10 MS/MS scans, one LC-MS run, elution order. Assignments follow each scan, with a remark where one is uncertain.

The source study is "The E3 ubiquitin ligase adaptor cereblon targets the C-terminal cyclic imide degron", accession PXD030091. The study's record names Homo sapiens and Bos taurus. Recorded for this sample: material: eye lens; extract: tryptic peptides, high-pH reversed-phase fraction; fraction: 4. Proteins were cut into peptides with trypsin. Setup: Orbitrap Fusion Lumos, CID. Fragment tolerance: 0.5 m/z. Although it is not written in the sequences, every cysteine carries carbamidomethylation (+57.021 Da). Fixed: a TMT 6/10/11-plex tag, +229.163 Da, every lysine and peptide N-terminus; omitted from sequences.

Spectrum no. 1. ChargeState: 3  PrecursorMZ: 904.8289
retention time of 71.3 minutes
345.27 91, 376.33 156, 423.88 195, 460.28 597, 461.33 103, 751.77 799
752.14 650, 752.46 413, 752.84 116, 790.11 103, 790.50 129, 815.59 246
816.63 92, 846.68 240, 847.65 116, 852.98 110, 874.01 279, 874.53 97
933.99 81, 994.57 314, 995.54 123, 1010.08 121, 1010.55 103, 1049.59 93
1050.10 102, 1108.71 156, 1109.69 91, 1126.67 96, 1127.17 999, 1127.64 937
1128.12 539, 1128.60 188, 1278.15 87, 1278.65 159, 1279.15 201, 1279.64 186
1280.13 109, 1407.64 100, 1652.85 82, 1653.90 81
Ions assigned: no ion series assigned
Match: no reliable match

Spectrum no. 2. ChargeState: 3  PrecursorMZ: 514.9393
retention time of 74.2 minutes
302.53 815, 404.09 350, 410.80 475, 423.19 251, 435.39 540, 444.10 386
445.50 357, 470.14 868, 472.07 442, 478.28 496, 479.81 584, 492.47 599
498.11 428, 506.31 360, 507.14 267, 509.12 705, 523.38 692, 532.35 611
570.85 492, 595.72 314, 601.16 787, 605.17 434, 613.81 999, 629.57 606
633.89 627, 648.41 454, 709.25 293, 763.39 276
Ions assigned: no ion series assigned
Match: unknown

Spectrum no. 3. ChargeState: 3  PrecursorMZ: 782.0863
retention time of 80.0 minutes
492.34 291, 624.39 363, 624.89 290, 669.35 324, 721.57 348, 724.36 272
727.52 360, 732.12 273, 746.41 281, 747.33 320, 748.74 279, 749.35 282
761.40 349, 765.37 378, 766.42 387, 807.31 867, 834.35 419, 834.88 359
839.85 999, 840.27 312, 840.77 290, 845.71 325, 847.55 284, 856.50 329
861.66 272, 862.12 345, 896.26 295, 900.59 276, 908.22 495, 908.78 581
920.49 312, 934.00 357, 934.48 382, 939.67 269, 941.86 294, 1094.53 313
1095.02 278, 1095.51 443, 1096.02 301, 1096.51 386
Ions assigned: no ion series assigned
Match: not identified

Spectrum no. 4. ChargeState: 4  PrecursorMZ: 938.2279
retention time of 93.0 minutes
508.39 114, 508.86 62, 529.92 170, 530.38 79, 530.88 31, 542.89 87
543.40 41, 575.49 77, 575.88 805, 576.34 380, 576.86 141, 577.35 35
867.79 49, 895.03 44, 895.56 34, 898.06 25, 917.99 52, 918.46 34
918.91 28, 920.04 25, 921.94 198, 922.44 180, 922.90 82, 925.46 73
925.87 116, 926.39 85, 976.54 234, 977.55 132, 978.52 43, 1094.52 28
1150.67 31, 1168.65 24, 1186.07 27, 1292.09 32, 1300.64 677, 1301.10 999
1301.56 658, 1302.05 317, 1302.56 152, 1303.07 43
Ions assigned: no ion series assigned
Match: not identified

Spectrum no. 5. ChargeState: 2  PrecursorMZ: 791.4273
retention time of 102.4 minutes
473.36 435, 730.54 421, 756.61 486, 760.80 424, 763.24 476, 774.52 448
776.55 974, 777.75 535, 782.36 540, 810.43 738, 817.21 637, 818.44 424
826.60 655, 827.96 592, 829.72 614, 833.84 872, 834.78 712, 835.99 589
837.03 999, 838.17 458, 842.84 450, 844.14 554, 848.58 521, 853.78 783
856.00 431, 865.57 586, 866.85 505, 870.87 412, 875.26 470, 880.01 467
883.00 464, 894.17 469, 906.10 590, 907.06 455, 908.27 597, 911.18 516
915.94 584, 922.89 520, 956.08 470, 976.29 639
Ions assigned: no ion series assigned
Match: unidentified

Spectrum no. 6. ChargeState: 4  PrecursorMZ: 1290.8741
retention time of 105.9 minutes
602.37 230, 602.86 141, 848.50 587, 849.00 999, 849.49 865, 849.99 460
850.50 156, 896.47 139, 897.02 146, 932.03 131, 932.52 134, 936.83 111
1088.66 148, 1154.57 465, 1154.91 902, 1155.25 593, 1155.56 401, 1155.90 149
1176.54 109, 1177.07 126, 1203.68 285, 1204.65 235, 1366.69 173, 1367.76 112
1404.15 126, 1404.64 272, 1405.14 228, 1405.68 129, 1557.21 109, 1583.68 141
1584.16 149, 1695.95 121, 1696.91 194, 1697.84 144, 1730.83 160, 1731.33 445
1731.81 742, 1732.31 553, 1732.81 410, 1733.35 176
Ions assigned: no ion series assigned
Match: no peptide assigned

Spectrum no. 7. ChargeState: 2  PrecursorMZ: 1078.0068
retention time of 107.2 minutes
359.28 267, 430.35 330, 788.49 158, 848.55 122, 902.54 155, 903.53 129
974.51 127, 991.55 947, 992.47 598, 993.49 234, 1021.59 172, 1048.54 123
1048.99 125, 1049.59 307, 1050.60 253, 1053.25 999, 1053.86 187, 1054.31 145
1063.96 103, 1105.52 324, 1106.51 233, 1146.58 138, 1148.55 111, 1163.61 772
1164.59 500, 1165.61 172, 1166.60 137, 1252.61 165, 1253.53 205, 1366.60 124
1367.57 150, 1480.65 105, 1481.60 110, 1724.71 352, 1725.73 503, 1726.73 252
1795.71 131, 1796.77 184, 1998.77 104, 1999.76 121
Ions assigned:
b5-H2O 788.49
b8-NH3 974.51
b8 991.55
b8 iso1 992.47
b9 1048.54
b10 1105.52
b10 iso1 1106.51
y13-H2O 1146.58
y13 1164.59
y13 iso1 1165.61
a13 1366.60
b14 1481.60
Match: RSDAM(ox)AGGGGSSDSSGRAAGR
P(correct): 0.45
Alternative assignments: nothing close

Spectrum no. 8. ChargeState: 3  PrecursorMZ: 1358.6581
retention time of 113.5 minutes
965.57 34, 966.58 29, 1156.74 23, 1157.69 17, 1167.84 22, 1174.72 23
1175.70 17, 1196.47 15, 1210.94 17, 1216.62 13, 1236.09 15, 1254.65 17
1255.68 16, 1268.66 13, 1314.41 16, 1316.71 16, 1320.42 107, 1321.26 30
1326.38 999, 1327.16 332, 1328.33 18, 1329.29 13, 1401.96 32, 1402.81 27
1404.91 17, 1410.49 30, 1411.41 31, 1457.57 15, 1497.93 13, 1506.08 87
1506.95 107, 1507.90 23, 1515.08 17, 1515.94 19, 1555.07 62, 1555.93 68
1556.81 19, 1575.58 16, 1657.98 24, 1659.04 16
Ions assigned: no ion series assigned
Match: no confident match

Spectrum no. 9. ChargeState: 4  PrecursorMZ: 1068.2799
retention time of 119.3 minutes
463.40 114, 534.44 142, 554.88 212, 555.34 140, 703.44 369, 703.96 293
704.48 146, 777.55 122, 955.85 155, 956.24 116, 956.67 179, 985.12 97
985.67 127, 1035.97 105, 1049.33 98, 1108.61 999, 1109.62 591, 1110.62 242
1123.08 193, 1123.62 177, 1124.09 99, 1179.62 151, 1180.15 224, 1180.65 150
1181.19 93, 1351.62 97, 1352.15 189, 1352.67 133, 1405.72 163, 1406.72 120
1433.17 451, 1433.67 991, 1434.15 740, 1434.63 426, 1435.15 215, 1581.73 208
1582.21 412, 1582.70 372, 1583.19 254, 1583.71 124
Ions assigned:
y2 463.40
y3 534.44
y8++ 554.88
y11++ or y4-NH3 703.44
y5 777.55
b13++ 985.12
y8 1108.61
y8 iso1 1109.62
b15++ 1123.08
b16++ 1179.62
b19++ 1352.15
y11 1405.72
y11 iso1 1406.72
b20++ 1433.17
b23++ 1582.21
Match: VTLFEGENFQGCKFELNDDYPSLPSM(ox)GWASK
P(correct): 0.90
Alternative assignments: nothing close
Calculated mass: 4269.1007 Da | Intensity explained: 42% | Bond coverage: 9 of 30 | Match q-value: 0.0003

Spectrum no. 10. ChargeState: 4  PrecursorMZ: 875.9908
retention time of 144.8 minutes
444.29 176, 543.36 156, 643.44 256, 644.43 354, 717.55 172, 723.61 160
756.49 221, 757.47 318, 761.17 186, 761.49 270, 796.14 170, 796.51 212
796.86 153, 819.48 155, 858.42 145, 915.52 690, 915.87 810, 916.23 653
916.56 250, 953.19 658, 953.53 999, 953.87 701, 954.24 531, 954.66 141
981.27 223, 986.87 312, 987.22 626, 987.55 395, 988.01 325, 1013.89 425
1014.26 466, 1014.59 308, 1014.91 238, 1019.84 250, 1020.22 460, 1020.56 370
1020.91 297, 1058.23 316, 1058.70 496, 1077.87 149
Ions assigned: no ion series assigned
Match: not identified